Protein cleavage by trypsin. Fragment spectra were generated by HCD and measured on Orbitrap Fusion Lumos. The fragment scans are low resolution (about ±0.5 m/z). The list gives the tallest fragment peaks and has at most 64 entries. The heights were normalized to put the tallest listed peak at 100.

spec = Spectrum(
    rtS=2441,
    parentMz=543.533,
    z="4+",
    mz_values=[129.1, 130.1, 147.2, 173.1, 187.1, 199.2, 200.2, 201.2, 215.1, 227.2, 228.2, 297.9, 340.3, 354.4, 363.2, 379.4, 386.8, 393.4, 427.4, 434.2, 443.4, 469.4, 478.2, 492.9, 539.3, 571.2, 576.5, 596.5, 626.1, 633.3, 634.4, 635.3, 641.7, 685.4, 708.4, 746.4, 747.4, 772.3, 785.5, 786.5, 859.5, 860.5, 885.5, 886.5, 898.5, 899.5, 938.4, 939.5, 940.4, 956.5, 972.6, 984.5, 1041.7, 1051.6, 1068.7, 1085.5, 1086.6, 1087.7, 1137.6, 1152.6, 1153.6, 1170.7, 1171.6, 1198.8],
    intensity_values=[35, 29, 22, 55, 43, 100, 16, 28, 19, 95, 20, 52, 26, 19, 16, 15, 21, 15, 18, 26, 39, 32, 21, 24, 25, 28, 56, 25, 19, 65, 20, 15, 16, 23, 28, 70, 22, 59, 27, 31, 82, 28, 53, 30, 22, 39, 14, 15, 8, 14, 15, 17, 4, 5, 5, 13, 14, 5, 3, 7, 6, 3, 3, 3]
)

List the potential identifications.
QSSATHLFTLTVLSNHASEK 99%

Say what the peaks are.
129.1: y1-H2O
147.2: y1
363.2: y3
386.8: y7 2+
434.2: y4
443.4: y8 2+
492.9: y9 2+
539.3: precursor-H2O 4+
571.2: y5
685.4: y6
708.4: b7-NH3
772.3: y7
885.5: y8
886.5: y8 isotope
899.5: y16 2+
939.5: b18-H2O 2+
956.5: b9-NH3
984.5: y9
1085.5: y10
1086.6: b10
1087.7: b10 isotope
1170.7: b11-NH3
1198.8: y11

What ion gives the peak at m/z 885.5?
That peak, m/z 885.5, is y8: the last 8 residues (LSNHASEK), charge 1+.